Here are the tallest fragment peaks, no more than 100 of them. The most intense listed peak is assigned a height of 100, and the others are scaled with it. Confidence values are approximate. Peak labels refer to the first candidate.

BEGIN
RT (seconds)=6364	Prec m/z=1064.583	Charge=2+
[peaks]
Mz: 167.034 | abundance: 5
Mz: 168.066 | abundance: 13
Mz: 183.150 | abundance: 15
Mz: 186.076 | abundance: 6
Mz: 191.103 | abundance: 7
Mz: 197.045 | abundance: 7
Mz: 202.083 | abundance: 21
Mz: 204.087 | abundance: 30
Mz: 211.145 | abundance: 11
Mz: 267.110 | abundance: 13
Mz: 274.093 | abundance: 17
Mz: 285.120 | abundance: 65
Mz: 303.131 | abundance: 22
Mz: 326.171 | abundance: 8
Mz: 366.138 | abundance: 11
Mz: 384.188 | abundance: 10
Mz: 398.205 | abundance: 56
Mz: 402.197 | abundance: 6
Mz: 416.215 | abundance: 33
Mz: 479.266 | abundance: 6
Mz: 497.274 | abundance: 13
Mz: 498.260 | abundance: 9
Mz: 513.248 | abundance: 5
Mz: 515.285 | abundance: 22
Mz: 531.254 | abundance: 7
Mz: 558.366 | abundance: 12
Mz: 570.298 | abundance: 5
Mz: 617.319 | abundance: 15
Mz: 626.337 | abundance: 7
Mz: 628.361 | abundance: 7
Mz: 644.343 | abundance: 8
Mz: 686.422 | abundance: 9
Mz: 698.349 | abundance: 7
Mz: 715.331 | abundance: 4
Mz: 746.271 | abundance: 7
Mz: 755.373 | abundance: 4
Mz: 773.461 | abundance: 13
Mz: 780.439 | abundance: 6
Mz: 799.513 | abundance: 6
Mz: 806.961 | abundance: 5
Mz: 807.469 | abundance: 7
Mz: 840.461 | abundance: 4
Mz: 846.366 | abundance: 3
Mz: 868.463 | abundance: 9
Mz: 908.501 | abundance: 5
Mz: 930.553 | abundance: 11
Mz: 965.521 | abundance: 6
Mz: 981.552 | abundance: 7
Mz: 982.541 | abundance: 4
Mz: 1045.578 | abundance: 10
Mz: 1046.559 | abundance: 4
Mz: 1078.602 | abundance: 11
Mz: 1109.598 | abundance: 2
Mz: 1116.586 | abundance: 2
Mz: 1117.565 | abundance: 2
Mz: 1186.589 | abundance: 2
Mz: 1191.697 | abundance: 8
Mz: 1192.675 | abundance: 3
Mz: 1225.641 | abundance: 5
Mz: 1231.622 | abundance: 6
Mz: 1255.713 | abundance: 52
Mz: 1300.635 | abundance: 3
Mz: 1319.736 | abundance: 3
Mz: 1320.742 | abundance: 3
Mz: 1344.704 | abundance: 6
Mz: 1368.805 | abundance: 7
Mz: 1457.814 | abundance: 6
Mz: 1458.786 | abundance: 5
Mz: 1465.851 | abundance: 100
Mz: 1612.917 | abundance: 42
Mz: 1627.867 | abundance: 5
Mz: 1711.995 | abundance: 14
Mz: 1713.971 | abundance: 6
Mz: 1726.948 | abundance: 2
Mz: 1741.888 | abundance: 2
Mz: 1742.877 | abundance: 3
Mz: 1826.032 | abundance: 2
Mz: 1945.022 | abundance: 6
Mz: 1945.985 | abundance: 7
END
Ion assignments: 285.120 -> b3-H2O, 303.131 -> b3, 384.188 -> b4-H2O, 402.197 -> b4, 773.461 -> y7, 1116.586 -> y10, 1231.622 -> y11, 1344.704 -> y12, 1457.814 -> y13, 1627.867 -> y15, 1726.948 -> y16, 1826.032 -> y17
Sequence: TNSVVGILLDEVDPLVSVMK
Est. probability: 0.90
Modifications: none
Elemental formula: C94H162N22O31S
Calculated monoisotopic mass: 2127.1497 Da
Intensity explained: 16%
Cleavages seen: 8 of 19
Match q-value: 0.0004
Protein's organism: Plasmodium falciparum

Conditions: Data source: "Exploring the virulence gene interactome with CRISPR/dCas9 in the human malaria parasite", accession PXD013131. Taxon: Plasmodium falciparum 3D7. The study identifies proteins associated with var virulence gene regulatory elements in Plasmodium falciparum by targeting a tagged, catalytically inactive Cas9 to var promoters or introns, cross-linking, and immunoprecipitating chromatin for label-free proteomics. A non-targeted dCas9 strain served as background control, with replicate immunoprecipitations per strain. Experimental condition: strain: 3D7. Proteins were digested with trypsin. Acquisition details: instrument Q Exactive HF-X, fragmentation HCD.